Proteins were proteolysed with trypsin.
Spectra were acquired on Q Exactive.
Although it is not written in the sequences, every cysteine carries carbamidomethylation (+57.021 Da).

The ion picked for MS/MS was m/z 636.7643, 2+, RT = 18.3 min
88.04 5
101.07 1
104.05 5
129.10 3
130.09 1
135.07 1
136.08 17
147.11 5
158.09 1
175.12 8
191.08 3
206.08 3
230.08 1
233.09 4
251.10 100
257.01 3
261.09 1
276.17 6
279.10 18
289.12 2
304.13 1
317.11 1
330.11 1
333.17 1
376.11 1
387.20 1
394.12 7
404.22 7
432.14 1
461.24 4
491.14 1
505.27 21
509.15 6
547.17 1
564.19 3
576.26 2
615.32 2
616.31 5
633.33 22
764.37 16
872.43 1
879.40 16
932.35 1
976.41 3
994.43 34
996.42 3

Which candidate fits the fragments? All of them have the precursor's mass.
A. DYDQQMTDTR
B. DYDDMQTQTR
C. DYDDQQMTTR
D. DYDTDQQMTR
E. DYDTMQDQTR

Option B: DYDDMQTQTR.

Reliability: 99%
Fragment assignments:
  175.12 y1
  276.17 y2
  404.22 y3
  505.27 y4
  633.33 y5
  764.37 y6
  879.40 y7
  994.43 y8
  279.10 b2
  394.12 b3
  509.15 b4
  158.09 y1-17
  387.20 y3-17
  615.32 y5-18
  616.31 y5-17
  976.41 y8-18
  261.09 b2-18
  376.11 b3-18
  491.14 b4-18
  88.04 a1
  251.10 a2
  101.07 Imm-Q
  104.05 Imm-M
  136.08 Imm-Y